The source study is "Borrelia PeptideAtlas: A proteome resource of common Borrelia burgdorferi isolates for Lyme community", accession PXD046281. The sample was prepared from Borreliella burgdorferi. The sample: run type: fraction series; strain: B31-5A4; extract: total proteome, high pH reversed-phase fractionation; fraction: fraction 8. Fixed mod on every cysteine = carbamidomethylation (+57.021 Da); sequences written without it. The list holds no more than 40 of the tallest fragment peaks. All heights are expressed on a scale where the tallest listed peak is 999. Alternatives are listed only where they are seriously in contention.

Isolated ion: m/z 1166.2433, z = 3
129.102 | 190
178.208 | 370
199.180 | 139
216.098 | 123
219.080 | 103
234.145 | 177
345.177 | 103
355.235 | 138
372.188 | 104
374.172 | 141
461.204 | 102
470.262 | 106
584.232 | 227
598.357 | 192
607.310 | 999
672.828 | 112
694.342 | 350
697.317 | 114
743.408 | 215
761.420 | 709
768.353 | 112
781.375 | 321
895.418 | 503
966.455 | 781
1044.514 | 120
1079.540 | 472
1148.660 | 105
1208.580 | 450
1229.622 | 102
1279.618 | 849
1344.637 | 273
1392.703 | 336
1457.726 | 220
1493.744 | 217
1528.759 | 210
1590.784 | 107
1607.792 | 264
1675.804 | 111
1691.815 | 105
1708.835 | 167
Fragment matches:
| m/z | ion |
|---|---|
| 129.102 | y1-H2O+ |
| 199.180 | a2+ |
| 216.098 | internal TN |
| 219.080 | internal AM[+15.9949] |
| 234.145 | y2+ |
| 345.177 | y3-H2O+ |
| 355.235 | b3+ |
| 372.188 | internal QDK |
| 374.172 | internal PFE |
| 461.204 | internal SPFE |
| 470.262 | b4+ |
| 584.232 | internal PQNED |
| 598.357 | b5+ |
| 607.310 | y5+ |
| 672.828 | b11++ |
| 694.342 | y6+ |
| 697.317 | internal PQNEDI |
| 743.408 | b6-H2O+ |
| 761.420 | b6+ |
| 781.375 | y7+ |
| 895.418 | y8+ |
| 966.455 | y9+ |
| 1079.540 | y10+ |
| 1208.580 | y11+ |
| 1229.622 | b10+ |
| 1279.618 | y12+ |
| 1344.637 | b11+ |
| 1392.703 | y13+ |
| 1457.726 | b12+ |
| 1493.744 | y14+ |
| 1528.759 | b13+ |
| 1607.792 | y15+ |
| 1675.804 | b14+ |
| 1691.815 | y16-NH3+ |
| 1708.835 | y16+ |
Proposed sequence: LLQDKYPQNEDIAM[+15.9949]LTNTLAEIANSSPFESK
ID confidence: almost certain, 99%
Mods: oxidation on M14
Molecular formula: C152H242N38O54S
Explained intensity: 92%